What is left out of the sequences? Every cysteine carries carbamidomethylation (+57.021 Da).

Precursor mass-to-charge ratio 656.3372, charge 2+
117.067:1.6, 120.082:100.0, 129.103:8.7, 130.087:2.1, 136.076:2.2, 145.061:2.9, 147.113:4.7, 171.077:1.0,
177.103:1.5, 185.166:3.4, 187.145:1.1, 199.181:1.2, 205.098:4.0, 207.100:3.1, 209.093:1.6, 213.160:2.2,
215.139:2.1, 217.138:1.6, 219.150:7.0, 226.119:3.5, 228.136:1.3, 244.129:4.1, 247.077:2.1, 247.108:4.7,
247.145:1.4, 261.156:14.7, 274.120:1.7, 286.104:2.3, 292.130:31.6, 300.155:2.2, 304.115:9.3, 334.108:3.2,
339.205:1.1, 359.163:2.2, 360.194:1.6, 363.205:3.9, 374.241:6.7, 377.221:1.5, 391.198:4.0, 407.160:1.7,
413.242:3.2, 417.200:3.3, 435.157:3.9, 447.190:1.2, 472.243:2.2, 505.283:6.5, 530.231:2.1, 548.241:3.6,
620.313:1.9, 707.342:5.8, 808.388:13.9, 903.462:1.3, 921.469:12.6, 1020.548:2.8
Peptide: SGFVLTSDMLNK, 99%
Precursor mass error: +4.4 ppm
Intensity explained: 87%
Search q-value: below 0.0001
Explained peaks: 147.113 is y1; 261.156 is y2; 374.241 is y3; 505.283 is y4; 620.313 is y5; 707.342 is y6; 808.388 is y7; 921.469 is y8; 1020.548 is y9; 145.061 is b2; 292.130 is b3; 391.198 is b4; 129.103 is y1-H2O; 130.087 is y1-NH3; 244.129 is y2-NH3; 903.462 is y8-H2O; 274.120 is b3-H2O; 117.067 is a2; 363.205 is a4; 177.103 is internal GF-CO; 185.166 is internal VL-CO; 187.145 is internal LT-CO; 205.098 is internal GF; 213.160 is internal VL; 215.139 is internal LT; 219.150 is internal FV-CO; 228.136 is internal LN; 247.077 is internal DM; 247.145 is internal FV; 286.104 is internal TSD-H2O; 304.115 is internal TSD; 334.108 is internal SDM; 417.200 is internal LTSD; 435.157 is internal TSDM; 447.190 is internal SDML; 120.082 is Imm-F

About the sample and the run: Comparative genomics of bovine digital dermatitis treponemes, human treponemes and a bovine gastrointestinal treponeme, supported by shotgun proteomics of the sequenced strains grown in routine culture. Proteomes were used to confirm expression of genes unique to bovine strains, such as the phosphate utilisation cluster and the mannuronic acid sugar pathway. Conditions of this sample: material: cell pellet. Protease for the digest: trypsin. These spectra were measured on Q Exactive.